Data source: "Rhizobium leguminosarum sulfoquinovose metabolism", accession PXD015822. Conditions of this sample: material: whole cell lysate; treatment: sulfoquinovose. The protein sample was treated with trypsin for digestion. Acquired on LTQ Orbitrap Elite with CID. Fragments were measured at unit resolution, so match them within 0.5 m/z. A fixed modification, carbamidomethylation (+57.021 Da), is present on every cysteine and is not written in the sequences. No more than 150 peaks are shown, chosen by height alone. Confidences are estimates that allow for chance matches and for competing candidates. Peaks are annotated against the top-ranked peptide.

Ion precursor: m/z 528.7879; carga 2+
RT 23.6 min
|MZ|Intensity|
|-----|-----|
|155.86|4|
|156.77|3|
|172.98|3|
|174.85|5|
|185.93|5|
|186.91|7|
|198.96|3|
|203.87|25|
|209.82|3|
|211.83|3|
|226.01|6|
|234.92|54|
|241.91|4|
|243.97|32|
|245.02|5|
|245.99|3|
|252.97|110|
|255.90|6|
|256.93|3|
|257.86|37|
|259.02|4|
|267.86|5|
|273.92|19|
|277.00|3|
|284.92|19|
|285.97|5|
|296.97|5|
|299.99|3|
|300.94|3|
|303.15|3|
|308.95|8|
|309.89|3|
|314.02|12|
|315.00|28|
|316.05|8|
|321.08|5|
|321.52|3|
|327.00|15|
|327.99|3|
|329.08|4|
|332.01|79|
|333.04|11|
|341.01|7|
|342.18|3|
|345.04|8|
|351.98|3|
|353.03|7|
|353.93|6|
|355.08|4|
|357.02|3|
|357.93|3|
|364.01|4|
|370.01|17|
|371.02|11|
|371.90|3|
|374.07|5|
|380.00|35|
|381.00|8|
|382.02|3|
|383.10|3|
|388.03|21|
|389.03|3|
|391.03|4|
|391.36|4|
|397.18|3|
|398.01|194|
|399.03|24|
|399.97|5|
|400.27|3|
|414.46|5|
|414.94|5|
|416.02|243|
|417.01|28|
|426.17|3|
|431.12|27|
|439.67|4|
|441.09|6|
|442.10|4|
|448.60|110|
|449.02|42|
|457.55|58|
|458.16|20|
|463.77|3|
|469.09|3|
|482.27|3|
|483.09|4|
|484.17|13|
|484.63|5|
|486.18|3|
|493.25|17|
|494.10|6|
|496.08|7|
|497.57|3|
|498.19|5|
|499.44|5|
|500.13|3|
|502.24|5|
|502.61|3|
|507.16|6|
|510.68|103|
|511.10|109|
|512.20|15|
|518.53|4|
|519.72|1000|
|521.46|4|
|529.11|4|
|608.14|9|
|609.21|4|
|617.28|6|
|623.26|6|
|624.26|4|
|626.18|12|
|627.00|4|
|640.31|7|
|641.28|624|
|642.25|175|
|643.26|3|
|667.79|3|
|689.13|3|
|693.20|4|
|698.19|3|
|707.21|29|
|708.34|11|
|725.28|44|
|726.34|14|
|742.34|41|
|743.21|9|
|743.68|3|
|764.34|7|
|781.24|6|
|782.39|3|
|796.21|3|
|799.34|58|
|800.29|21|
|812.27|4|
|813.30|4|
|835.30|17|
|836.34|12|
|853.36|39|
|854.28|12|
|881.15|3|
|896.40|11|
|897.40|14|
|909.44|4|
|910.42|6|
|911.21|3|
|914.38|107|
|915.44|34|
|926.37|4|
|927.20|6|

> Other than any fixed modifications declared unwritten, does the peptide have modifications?
No reportable modification.

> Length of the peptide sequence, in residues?
A total of 11 residues.

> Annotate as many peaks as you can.
332.01,y3
431.12,y4
641.28,y6
742.34,y7
799.34,y8
914.38,y9
457.55,y9^2
257.86,b3
315.00,b4
416.02,b5
853.36,b9
448.60,y9-18^2
398.01,b5-18
707.21,b8-18
388.03,a5
519.72,precursor-18^2
399.03,b5-18 iso1
417.01,b5 iso1
642.25,y6 iso1
708.34,b8-18 iso1
743.21,y7 iso1
800.29,y8 iso1
854.28,b9 iso1
915.44,y9 iso1

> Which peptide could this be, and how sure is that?
AADGTPLVQGK
Match confidence: almost certain, 99%
Lower-ranked matches: -